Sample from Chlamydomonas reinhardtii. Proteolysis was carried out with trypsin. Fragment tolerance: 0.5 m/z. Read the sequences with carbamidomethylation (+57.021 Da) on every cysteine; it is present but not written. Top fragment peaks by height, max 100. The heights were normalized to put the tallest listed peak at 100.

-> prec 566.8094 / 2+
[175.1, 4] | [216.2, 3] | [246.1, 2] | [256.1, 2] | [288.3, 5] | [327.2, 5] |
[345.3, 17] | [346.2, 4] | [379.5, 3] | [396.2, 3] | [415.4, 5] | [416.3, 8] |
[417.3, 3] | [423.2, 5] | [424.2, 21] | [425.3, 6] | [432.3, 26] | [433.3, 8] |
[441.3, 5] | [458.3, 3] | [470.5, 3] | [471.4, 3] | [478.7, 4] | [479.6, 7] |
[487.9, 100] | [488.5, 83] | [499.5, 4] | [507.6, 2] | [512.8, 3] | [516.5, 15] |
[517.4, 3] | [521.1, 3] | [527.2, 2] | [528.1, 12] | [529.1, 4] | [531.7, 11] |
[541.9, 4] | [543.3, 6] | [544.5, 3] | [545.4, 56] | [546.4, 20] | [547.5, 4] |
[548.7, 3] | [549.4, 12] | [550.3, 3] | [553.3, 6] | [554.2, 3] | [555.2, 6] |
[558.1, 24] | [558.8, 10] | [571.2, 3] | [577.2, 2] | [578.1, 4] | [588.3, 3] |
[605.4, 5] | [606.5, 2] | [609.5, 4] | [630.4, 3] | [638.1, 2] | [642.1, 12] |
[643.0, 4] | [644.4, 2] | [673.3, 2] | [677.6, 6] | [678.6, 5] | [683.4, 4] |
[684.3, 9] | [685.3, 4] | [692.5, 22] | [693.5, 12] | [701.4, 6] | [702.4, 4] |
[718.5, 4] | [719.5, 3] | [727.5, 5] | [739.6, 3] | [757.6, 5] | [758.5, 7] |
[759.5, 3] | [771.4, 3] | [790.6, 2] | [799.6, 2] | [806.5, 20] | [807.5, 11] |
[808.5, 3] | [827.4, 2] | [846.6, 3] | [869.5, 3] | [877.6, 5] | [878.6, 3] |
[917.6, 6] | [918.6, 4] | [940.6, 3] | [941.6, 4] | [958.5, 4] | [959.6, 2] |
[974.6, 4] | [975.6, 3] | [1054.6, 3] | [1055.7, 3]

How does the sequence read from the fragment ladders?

The precursor has m/z 566.8094 and charge 2+, which gives a neutral mass of 1131.604 Da.

y series, reading in from the C-terminus, initial value water plus a proton (19.018):
y1 175.1: +156.1 = R
y2 288.3: +113.2 = L/I
y3 345.3: +57.0 = G
y4 432.3: +87.0 = S
y5 545.4: +113.1 = L/I
y6 692.5: +147.1 = F
y7 806.5: +114.0 = N
y8 877.6: +71.1 = A
y9 974.6: +97.0 = P
From the end of the y ladder to the whole peptide (MH+): 158.0 = a gap that may be A + S, or G + T (this step gives no order)

b series, N-terminal residue first, counted from a proton (1.007):
b 256.1: +255.1 = a gap that may be R + V (this step gives no order)
b 441.3: +185.2 = a gap that may be A + N, or G + K/Q (this step gives no order)
b 588.3: +147.0 = F
b 701.4: +113.1 = L/I
b 958.5: +257.1 = a gap that may be A + W, or C(+57.02) + P, or E + K/Q, or R + T (this step gives no order)
Remaining mass between the last b ion and MH+ - H2O: 156.1 = R

Combined: [158.0]PANFLSGLR. These steps give only the mass of each gap. Leu and Ile weigh the same, so both are written L.

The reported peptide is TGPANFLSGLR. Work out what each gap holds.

TG accounts for the 158.0 gap (calc. 158.069).
Total: 1131.604 Da calculated, 1131.604 Da from the precursor.

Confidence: 0.99
Fragment annotation:
- y1, 175.1
- b3, 256.1
- y2, 288.3
- y3, 345.3
- b5-H2O, 423.2
- b5-NH3, 424.2
- b5-NH3 M+1, 425.3
- y4, 432.3
- y4 M+1, 433.3
- b5, 441.3
- y9(2+), 487.9
- y10(2+), 516.5
- y5, 545.4
- y5 M+1, 546.4
- p-H2O(2+), 558.1
- b6, 588.3
- b7-H2O, 683.4
- b7-NH3, 684.3
- b7-NH3 M+1, 685.3
- y6, 692.5
- y6 M+1, 693.5
- b7, 701.4
- b8-NH3, 771.4
- y7, 806.5
- y7 M+1, 807.5
- b9-H2O, 827.4
- y8, 877.6
- y8 M+1, 878.6
- b10-H2O, 940.6
- b10-NH3, 941.6
- b10, 958.5
- b10 M+1, 959.6
- y9, 974.6
- y9 M+1, 975.6